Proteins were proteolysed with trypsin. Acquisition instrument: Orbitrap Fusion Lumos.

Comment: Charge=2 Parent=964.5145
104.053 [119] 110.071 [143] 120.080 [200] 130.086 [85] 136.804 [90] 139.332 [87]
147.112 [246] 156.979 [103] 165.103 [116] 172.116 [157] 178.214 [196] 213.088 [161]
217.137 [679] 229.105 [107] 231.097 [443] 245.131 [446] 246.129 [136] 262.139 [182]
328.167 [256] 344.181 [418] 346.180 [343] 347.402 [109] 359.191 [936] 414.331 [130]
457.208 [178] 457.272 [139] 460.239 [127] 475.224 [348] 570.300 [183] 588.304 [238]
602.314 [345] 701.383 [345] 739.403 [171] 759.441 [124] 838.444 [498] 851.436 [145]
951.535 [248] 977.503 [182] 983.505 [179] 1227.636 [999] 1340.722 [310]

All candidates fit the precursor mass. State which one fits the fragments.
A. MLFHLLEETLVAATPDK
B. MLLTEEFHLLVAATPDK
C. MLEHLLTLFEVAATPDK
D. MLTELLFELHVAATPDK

Answer: D

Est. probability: 99%
Fragment matches:
147.112 → y1
262.139 → y2
359.191 → y3
460.239 → y4
602.314 → y6
838.444 → y8
951.535 → y9
1340.722 → y12
245.131 → b2
346.180 → b3
475.224 → b4
588.304 → b5
701.383 → b6
977.503 → b8
1227.636 → b10
130.086 → y1-NH3
328.167 → b3-H2O
457.208 → b4-H2O
570.300 → b5-H2O
217.137 → a2
213.088 → internal PD
231.097 → internal TE
344.181 → internal LTE
104.053 → immonium M
110.071 → immonium H
120.080 → immonium F